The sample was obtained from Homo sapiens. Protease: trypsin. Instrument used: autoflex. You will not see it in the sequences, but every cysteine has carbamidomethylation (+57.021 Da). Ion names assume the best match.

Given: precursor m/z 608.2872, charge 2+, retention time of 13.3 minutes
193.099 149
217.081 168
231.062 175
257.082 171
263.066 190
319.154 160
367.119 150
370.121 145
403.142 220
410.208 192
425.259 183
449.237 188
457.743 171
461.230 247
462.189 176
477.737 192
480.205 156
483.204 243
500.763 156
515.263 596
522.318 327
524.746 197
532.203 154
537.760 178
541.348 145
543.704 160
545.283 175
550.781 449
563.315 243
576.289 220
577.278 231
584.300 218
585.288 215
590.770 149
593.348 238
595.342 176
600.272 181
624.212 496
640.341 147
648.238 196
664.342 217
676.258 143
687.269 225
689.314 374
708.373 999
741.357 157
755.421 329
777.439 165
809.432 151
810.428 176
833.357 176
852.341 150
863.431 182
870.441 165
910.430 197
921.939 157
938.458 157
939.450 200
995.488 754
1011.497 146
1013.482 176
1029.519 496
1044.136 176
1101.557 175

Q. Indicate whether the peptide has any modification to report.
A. Negative.

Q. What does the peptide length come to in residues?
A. A total of 11 residues.

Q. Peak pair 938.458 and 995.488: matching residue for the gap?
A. They sit 57.030 apart, and that matches glycine (G) (residue mass 57.021).

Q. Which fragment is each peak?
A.
y3 +IHR: 425.259
y4 +P: 522.318
y5 +A: 593.348
y6 +D: 708.373
y7 +T: 809.432
y8 +E: 938.458
y9 +G: 995.488
y8-NH3 2+: 461.230
b7-H2O: 676.258
a2: 193.099
int. GETD: 403.142

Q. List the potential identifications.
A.
* GYGETDAPIHR (very strong)

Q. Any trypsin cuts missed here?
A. No, none.

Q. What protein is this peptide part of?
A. Epoxide hydrolase 4 (EPHX4, Q8IUS5), residues 129 to 139.

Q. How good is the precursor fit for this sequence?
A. Calculated m/z 608.2913 implies an error of -6.7 ppm.

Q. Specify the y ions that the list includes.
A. y3, y4, y5, y6, y7, y8 and y9.